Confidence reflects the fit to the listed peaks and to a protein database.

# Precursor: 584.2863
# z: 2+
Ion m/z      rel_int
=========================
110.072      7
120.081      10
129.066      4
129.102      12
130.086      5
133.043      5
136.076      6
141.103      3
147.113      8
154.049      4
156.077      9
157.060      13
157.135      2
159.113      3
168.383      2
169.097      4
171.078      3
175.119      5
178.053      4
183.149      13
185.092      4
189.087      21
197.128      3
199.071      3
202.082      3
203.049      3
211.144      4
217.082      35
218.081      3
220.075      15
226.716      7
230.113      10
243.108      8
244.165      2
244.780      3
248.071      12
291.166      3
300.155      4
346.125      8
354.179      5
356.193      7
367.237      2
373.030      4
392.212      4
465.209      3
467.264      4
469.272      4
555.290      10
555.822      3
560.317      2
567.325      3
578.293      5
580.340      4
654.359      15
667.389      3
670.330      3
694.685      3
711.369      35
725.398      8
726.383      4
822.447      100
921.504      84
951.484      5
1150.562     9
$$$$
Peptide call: SEEPAGQILSH
Confidence in the match: very high
Mods: none
Elemental formula: C49H78N14O19
Precursor mass error: +1.1 ppm
Matched intensity: 39%
Bonds covered: 8 of 10
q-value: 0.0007
Protein: Serine/arginine repetitive matrix protein 2 (SRRM2, Q9UQ35)
Organism: Homo sapiens
Precursor neutral mass: 1166.558 Da
Residues whose order the peaks leave open: S1-E2, G6-Q7
Peak assignments:
| m/z | ion |
|---|---|
| 110.072 | imm(H) |
| 156.077 | y1+ |
| 189.087 | a2+ |
| 199.071 | b2-H2O+ |
| 217.082 | b2+ |
| 243.108 | y2+ |
| 346.125 | b3+ |
| 354.179 | int(PAGQ) |
| 356.193 | y3+ |
| 467.264 | int(PAGQI) |
| 469.272 | y4+ |
| 654.359 | y6+ |
| 725.398 | y7+ |
| 822.447 | y8+ |
| 951.484 | y9+ |

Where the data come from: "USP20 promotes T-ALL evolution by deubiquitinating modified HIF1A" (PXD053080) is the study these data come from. In terms of species, the sample is from Homo sapiens. Recorded for this sample: material: cell lysate immunoprecipitate; genotype: USP20-Flag overexpression; treatment: control IgG pull-down. Digestion was done with trypsin. The spectra were recorded on Orbitrap Exploris 480. Fragments with a clear isotope pattern were recalculated as singly charged ions.